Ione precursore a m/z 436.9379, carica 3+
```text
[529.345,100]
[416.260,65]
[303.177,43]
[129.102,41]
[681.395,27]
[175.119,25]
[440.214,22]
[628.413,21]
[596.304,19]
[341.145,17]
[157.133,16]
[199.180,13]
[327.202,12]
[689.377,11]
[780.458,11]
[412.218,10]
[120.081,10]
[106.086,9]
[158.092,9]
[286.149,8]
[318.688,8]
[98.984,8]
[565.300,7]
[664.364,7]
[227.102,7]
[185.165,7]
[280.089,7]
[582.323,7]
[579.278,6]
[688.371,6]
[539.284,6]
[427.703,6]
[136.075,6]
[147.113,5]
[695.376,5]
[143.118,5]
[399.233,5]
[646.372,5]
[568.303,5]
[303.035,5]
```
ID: IKPENVVIIGAR 98%
Modifications: none | Formula: C59H105N17O16 | Monoisotopic mass: 1307.7925 Da | Error: -0.5 ppm | Intensity explained: 63% | Bond coverage: 6 of 11 | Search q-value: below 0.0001 | Protein match: Arginase (BATR1942_18215, A0ABM5M2T5) | Species: Bacillus atrophaeus | Order not fixed by the main ion series: I1-N5, G10-A11
Marked peaks: {"158.09": "y(1)-17", "175.12": "y(1)", "227.10": "PE internal", "286.15": "y(3)-17", "303.18": "y(3)", "341.15": "PEN internal", "399.23": "y(4)-17", "416.26": "y(4)", "440.21": "PENV internal", "529.35": "y(5)", "539.28": "PENVV internal", "565.30": "b(5)-17", "582.32": "b(5)", "628.41": "y(6)", "664.36": "b(6)-17", "681.40": "b(6)", "780.46": "b(7)"}

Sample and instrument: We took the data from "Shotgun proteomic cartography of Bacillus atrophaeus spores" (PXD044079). Source organism: Bacillus atrophaeus ATCC 9372. The sample: strain: ATCC 9372; material: spores; extract: SDS-PAGE single band, trypsin digest. The proteins had been digested by trypsin. Instrument for these spectra: Q Exactive HF.